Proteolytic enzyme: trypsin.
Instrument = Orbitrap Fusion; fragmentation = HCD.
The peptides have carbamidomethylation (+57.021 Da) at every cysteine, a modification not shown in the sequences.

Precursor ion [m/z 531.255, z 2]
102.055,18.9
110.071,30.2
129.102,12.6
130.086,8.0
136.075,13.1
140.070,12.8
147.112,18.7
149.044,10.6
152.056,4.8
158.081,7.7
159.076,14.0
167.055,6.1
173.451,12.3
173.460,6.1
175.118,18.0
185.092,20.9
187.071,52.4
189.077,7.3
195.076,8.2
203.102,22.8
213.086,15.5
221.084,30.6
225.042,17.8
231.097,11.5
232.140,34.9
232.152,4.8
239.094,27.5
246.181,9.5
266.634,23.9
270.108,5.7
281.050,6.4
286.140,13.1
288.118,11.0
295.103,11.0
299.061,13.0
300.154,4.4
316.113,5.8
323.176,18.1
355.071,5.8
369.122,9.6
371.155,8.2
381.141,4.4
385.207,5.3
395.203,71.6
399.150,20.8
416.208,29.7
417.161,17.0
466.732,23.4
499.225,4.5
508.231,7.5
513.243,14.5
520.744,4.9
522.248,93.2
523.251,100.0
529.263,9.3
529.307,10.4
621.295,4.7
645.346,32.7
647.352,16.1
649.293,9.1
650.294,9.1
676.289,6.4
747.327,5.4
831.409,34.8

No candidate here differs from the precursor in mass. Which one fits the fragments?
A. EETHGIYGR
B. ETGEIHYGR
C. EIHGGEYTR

Which one? B, ETGEIHYGR.

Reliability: almost certain
Identified fragments: {"175.118": "y1+ +R", "232.140": "y2+ +G", "395.203": "y3+ +Y", "266.634": "y4++ +H", "645.346": "y5+ +I", "323.176": "y5++", "831.409": "y7+ +GE", "416.208": "y7++", "466.732": "y8++ +T", "231.097": "b2+ +ET", "288.118": "b3+ +G", "417.161": "b4+ +E", "213.086": "b2-H2O+", "270.108": "b3-H2O+", "399.150": "b4-H2O+", "649.293": "b6-H2O+", "102.055": "a1+", "203.102": "a2+", "522.248": "parent-H2O++", "159.076": "int(TG)", "187.071": "int(GE)", "300.154": "int(GEI)", "110.071": "immonium H", "136.075": "immonium Y"}